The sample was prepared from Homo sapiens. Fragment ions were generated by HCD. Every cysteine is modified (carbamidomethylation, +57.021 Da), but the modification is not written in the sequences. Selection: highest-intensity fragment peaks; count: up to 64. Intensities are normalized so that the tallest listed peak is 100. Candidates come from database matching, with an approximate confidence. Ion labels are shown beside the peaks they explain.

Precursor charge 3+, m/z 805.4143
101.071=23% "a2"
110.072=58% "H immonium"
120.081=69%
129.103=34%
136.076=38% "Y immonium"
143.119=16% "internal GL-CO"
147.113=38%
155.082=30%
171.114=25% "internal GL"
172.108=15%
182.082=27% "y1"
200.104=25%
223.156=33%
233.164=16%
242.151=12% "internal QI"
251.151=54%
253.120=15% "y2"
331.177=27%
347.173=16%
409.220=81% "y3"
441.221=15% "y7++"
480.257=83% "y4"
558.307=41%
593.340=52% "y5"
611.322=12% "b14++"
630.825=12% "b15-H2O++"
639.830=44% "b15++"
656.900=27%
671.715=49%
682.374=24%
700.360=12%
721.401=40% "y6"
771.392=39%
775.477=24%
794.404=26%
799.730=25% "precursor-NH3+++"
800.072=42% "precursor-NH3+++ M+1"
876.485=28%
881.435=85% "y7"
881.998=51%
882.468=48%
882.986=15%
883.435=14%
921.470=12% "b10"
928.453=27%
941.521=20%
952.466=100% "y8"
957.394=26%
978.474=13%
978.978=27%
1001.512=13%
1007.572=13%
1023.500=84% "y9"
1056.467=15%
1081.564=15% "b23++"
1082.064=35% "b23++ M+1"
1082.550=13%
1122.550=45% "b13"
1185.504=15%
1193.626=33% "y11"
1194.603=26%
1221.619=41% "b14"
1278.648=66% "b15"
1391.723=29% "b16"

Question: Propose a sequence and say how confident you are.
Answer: AGESVLVHGASGGVGLAACQIARAY
Match confidence: secure
Close rivals: none close